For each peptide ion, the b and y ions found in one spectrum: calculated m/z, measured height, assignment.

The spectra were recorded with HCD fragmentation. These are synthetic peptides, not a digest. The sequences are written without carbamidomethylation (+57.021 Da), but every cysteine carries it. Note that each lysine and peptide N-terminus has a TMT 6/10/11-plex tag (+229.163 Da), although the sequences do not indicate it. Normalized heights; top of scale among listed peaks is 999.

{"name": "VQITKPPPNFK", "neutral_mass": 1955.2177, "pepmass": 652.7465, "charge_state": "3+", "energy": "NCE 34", "mz_array": [329.239,367.724,376.276,416.250,457.297,464.776,514.847,523.344,563.373,570.381,637.387,643.405,671.429,693.929,717.448,734.440,750.471,814.500,831.493,928.545,1028.687], "intensity_array": [350,90,450,260,569,130,789,200,110,230,160,110,250,60,90,639,50,120,849,999,120], "assignment": ["b1","y4^2+","y1","y5^2+","b2","y6^2+","b5^2+","y2","b6^2+","b3","y3","y7^2+","b4","y8^2+","b9^2+","y4","y9^2+","y10^2+","y5","y6","b5"]}

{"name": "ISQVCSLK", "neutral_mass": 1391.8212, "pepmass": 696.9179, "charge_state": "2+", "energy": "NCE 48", "mz_array": [343.254,376.276,430.286,489.360,558.345,576.392,657.413,736.422,817.444,835.491,904.476,1050.582], "intensity_array": [999,769,859,220,789,210,190,190,100,60,40,30], "assignment": ["b1","y1","b2","y2","b3","y3","b4","y4","b5","y5","b6","y7"]}

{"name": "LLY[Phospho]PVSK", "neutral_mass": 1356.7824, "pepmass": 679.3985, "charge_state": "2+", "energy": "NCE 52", "mz_array": [343.254,376.276,456.338,463.308,562.376,659.429,699.368], "intensity_array": [999,160,340,240,40,120,50], "assignment": ["b1","y1","b2","y2","y3","y4","b3"]}

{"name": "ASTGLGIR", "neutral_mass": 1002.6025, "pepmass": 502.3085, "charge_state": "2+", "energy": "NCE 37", "mz_array": [175.119,288.203,301.207,345.224,388.239,458.309,489.287,515.330,546.308,616.378,659.393,703.410,716.414,829.498], "intensity_array": [999,20,150,40,90,20,50,70,400,80,270,210,999,200], "assignment": ["y1","y2","b1","y3","b2","y4","b3","y5","b4","y6","b5","y7","b6","b7"]}

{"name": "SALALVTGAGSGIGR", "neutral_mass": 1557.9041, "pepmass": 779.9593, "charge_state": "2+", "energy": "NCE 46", "mz_array": [175.119,232.140,317.202,345.224,388.239,402.246,489.278,501.323,546.299,572.361,617.337,674.358,685.445,775.406,784.513,874.474,885.561,942.582,987.558,1013.619,1058.595,1171.679,1242.716], "intensity_array": [340,90,649,40,809,100,50,749,70,999,50,130,599,140,160,100,30,20,80,10,100,40,30], "assignment": ["y1","y2","b1","y3","b2","y4","y5","b3","y6","b4","y7","y8","b5","y9","b6","y10","b7","b8","y11","b9","y12","y13","y14"]}

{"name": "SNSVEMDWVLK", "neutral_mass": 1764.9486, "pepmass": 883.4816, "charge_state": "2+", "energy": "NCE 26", "mz_array": [317.202,376.276,431.245,489.360,518.277,588.428,617.346,746.388,774.508,877.429,889.534,992.456,1020.575,1149.618,1178.535,1248.686,1277.603,1335.718,1390.687,1449.761], "intensity_array": [140,709,110,490,170,200,260,310,949,160,160,999,220,230,190,80,310,70,220,40], "assignment": ["b1","y1","b2","y2","b3","y3","b4","b5","y4","b6","y5","b7","y6","y7","b8","y8","b9","y9","b10","y10"]}